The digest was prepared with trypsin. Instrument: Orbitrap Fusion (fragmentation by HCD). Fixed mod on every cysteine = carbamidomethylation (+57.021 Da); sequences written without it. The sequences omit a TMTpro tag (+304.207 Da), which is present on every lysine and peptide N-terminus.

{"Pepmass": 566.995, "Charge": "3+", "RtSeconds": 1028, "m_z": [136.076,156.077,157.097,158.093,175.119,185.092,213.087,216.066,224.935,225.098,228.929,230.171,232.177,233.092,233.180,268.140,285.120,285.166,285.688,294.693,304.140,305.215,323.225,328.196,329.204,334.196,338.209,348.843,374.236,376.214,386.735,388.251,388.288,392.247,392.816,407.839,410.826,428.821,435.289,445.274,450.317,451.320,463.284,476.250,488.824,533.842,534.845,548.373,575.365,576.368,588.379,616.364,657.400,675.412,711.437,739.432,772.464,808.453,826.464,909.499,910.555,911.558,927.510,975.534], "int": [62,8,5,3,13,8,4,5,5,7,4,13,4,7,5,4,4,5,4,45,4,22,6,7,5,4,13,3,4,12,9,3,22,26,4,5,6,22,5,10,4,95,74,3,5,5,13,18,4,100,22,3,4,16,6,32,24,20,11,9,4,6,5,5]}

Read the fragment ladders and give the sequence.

The precursor at m/z 566.995 with charge 3+ has a neutral mass of 1697.963 Da.

Beginning at water plus a proton (19.018), read the y ions from the C-terminus:
y1 451.320: +432.302 = K(+304.21)
y2 588.379: +137.059 = H
y3 675.412: +87.033 = S
y4 772.464: +97.052 = P
Taking the last y ion from MH+ leaves 926.51 = an open gap

b ladder from the N-terminus, baseline proton = 1.007:
b1 392.247: +391.240 = S with the terminal +304.21
b2 463.284: +71.037 = A
b3 576.368: +113.084 = L/I
b4 739.432: +163.064 = Y
b5 826.464: +87.032 = S
b6 927.510: +101.046 = T

Record: peptide SAIYSTPSHK, matched; mass 1697.960 Da, calculated. Caveat: nothing in these steps tells L from I.

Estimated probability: 99%
Peak labels: [(576.37, "b_3"), (451.32, "y_1"), (463.28, "b_2"), (136.08, "imm(Y)"), (294.69, "y_2²⁺"), (739.43, "b_4"), (392.25, "b_1"), (772.46, "y_4"), (588.38, "y_2"), (305.22, "intact tag"), (808.45, "b_5-H2O"), (548.37, "a_3"), (675.41, "y_3"), (338.21, "y_3²⁺"), (826.46, "b_5"), (445.27, "b_2-H2O"), (386.74, "y_4²⁺"), (909.50, "b_6-H2O"), (185.09, "internal PS"), (225.10, "internal SH"), (711.44, "a_4"), (435.29, "a_2"), (329.20, "y_3-H2O²⁺"), (157.10, "internal PS-CO"), (927.51, "b_6"), (657.40, "y_3-H2O")]